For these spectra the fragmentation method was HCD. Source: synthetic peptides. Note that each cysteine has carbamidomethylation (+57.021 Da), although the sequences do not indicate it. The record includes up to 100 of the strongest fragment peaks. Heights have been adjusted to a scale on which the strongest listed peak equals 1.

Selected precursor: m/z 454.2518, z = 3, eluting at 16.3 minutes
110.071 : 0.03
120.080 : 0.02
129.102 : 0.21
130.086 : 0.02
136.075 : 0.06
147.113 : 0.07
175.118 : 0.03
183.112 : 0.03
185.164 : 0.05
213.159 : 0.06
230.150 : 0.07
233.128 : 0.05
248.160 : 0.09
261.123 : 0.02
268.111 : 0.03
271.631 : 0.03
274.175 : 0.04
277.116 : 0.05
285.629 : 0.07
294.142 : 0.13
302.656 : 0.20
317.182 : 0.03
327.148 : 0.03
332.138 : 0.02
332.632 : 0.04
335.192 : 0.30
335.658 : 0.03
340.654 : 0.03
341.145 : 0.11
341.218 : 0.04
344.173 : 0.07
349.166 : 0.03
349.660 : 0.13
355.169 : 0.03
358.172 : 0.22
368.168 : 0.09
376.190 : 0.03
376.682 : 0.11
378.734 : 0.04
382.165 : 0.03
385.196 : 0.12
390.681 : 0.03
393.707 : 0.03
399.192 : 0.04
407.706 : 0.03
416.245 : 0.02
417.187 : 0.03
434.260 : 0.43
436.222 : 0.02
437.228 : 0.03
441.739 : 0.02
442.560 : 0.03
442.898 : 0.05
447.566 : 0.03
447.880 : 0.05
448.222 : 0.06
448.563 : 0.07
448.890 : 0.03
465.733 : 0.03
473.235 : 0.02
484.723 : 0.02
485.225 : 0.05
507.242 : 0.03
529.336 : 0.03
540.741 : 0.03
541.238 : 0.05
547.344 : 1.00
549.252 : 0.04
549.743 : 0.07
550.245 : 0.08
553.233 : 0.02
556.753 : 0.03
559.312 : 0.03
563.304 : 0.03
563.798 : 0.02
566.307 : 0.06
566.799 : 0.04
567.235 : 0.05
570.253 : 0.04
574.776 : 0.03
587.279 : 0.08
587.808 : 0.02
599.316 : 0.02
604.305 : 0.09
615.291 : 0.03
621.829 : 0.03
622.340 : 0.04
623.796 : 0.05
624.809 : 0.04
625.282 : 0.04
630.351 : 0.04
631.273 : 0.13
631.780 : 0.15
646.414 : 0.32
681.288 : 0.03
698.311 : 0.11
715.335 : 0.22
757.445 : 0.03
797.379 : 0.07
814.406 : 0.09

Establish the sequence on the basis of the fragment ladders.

The precursor is at m/z 454.2518, its charge is 3+, and its neutral mass is 1359.734 Da.

y ions: C-terminus first, starting mass water plus a proton (19.018):
y1 147.113: +128.095 = K
y2 248.160: +101.047 = T
y3 335.192: +87.032 = S
y4 434.260: +99.068 = V
y5 547.344: +113.084 = L/I
y6 646.414: +99.070 = V
Step from the last y ion to MH+: 714.33 = a gap of unknown composition

The b series is read from the N-terminus and starts from a proton (1.007):
b2 230.150: +229.143 = perhaps K + T (order unknown)
b4 473.235: +243.085 = perhaps D + Q, or E + N, or G + W (order unknown)
b5 587.279: +114.044 = N
b6 715.335: +128.056 = Q
b7 814.406: +99.071 = V

Partial sequence: <gap 229.143><gap 243.085>NQVLVSTK. Read L as L or I.

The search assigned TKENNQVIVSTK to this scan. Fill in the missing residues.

229.143 = TK (calculated 229.143)
243.085 = EN (calculated 243.086)
The whole peptide comes to 1359.736 Da, against 1359.734 measured.

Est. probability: 99%
Fragment ions:
  129.10 y1-H2O
  130.09 y1-NH3
  147.11 y1
  185.16 internal-VI-CO
  213.16 internal-VI
  230.15 b2
  248.16 y2
  274.18 y5++
  285.63 b5-NH3++
  294.14 b5++
  317.18 y3-H2O
  335.19 y3
  341.22 internal-QVI
  349.17 b6-H2O++
  349.66 b6-NH3++
  358.17 b6++
  378.73 y7-H2O++
  399.19 b7-NH3++
  407.71 b7++
  434.26 y4
  473.24 b4
  529.34 y5-H2O
  547.34 y5
  566.31 y10++
  570.25 b5-NH3
  587.28 b5
  630.35 y11++
  646.41 y6
  698.31 b6-NH3
  715.34 b6
  757.45 y7-NH3
  797.38 b7-NH3
  814.41 b7